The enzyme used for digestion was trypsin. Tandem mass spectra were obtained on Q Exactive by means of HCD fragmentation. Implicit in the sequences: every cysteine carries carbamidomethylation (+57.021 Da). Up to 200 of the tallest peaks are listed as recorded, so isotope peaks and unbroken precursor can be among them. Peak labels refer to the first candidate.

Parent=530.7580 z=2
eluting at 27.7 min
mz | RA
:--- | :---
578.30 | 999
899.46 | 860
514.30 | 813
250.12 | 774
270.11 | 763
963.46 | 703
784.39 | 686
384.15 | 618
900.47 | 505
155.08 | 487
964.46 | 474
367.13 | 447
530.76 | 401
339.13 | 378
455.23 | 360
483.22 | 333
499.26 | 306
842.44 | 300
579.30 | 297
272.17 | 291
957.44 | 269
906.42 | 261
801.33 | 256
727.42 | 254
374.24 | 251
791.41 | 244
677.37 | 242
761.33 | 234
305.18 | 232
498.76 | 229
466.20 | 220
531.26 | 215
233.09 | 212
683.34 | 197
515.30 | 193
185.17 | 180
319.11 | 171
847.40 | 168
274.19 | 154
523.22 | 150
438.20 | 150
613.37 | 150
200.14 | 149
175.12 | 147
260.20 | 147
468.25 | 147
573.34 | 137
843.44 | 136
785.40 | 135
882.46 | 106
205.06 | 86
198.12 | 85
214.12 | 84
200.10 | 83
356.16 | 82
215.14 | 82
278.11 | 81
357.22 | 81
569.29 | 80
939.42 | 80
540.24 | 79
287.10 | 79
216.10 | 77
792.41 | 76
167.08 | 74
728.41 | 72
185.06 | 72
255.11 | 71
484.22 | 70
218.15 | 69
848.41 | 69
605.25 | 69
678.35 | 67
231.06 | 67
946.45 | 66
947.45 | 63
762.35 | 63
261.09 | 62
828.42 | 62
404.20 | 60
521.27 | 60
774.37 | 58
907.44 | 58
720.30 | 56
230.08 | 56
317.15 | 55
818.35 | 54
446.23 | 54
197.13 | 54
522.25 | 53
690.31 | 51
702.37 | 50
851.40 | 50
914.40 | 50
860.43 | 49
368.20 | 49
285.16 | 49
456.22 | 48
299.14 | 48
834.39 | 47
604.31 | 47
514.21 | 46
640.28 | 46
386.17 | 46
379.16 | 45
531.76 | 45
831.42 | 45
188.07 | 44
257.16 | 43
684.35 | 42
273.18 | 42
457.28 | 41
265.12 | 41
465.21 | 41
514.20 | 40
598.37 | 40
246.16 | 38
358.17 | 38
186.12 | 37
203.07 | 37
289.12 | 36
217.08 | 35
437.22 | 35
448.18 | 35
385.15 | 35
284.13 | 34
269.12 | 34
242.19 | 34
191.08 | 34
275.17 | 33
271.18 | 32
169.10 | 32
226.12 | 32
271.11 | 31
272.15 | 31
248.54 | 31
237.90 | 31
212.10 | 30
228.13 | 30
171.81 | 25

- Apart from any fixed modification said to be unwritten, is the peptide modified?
  Yes, the peptide carries oxidation on M7.

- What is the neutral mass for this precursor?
  Mass (neutral) 1059.501 Da, computed as (m/z − 1.00728) × 2.

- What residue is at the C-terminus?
  Lysine, K.

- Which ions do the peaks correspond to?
  155.08	b2
242.19	y2-H2O
260.20	y2
270.11	b3
271.11	b3 isotope
287.10	internal GDN
319.11	internal GM[+15.9949]N
356.16	a4
357.22	y3-NH3
367.13	b4-NH3
374.24	y3
384.15	b4
386.17	internal GDNV
455.23	a5
457.28	y4-CH4SO
465.21	b5-H2O
466.20	b5-NH3
483.22	b5
484.22	b5 isotope
498.76	precursor-CH4SO^2
514.30	y5-CH4SO
515.30	y5-CH4SO isotope
521.27	y4
522.25	precursor-NH3^2
523.22	b6-NH3
530.76	precursor^2
531.26	precursor^2 isotope
540.24	b6
578.30	y5
579.30	y5 isotope
613.37	y6-CH4SO
677.37	y6
727.42	y7-CH4SO
728.41	y7-CH4SO isotope
791.41	y7
801.33	b8
842.44	y8-CH4SO
843.44	y8-CH4SO isotope
899.46	y9-CH4SO
900.47	y9-CH4SO isotope
914.40	b9
963.46	y9
964.46	y9 isotope

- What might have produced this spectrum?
  - PGDNVGM[+15.9949]NIK: 99%